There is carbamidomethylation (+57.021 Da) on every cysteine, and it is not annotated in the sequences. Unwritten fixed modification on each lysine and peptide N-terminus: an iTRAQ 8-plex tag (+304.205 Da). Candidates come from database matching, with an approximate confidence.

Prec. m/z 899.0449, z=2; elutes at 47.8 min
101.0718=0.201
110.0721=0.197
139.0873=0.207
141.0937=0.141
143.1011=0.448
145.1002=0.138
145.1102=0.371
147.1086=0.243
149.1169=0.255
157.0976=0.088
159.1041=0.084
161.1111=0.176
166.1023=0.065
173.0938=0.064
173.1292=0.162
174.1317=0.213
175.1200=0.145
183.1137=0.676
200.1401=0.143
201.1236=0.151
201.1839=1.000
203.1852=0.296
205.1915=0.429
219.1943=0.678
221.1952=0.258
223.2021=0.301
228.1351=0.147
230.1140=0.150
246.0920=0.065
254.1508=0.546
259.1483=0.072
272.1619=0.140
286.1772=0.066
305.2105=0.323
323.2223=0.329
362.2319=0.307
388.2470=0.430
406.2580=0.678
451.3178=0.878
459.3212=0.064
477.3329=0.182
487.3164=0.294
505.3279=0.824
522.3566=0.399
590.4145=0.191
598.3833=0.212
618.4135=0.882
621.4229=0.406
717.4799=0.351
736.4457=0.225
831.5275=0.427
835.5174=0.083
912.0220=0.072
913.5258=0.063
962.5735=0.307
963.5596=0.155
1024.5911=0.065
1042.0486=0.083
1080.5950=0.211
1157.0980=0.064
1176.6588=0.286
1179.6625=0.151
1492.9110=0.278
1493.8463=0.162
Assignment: TVIVNMVDVAK (90%)
Chemical formula: C66[13C]14H141N19[15N]2O22S; Precursor error: +3.4 ppm; Bonds covered: 10 of 10; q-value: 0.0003; Precursor neutral mass: 1796.075 Da
Fragment assignments: 451.3178: y1, 522.3566: y2, 621.4229: y3, 736.4457: y4, 835.5174: y5, 1080.5950: y7, 1179.6625: y8, 406.2580: b1, 505.3279: b2, 618.4135: b3, 717.4799: b4, 831.5275: b5, 962.5735: b6, 1176.6588: b8, 487.3164: b2-H2O, 477.3329: a2, 590.4145: a3, 305.2105: cleaved tag

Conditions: Peptides were produced with trypsin as the protease. Spectra from Q Exactive.